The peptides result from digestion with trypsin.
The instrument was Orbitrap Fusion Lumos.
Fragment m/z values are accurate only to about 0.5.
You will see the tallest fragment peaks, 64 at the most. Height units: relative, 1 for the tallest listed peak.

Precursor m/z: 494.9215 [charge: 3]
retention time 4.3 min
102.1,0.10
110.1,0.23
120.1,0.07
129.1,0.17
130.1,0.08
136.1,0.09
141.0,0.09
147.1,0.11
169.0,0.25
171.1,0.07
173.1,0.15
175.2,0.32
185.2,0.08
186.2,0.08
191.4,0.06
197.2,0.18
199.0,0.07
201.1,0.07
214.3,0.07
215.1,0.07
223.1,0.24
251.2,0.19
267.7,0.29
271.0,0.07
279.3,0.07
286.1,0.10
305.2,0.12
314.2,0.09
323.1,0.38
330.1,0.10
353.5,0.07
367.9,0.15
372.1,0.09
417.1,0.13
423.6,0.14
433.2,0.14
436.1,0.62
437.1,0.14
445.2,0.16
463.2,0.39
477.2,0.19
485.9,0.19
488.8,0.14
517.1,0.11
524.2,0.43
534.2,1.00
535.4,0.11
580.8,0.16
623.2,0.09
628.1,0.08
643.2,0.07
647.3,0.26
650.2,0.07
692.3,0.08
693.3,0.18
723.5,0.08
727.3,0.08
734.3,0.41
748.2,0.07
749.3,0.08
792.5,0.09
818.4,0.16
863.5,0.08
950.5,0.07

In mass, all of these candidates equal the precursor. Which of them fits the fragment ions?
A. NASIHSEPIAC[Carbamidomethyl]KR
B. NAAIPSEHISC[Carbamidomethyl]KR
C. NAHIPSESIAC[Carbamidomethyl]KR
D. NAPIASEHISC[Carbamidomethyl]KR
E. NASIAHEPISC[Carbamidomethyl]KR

The answer is C, NAHIPSESIAC[Carbamidomethyl]KR. Match counts for b and y ions: 8 for A, 3 for B, 15 for C, 3 for D and 5 for E.

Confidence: 99%
Identified fragments: 175.2: y1 | 463.2: y3 | 534.2: y4 | 647.3: y5 | 734.3: y6 | 367.9: y6++ | 863.5: y7 | 950.5: y8 | 524.2: y9++ | 580.8: y10++ | 433.2: y11+++ | 323.1: b3 | 436.1: b4 | 749.3: b7 | 286.1: y2-NH3 | 445.2: y3-H2O | 517.1: y4-NH3 | 169.0: b2-NH3 | 488.8: prec-H2O+++ | 110.1: immonium H | 437.1: b4 13C | 535.4: y4 13C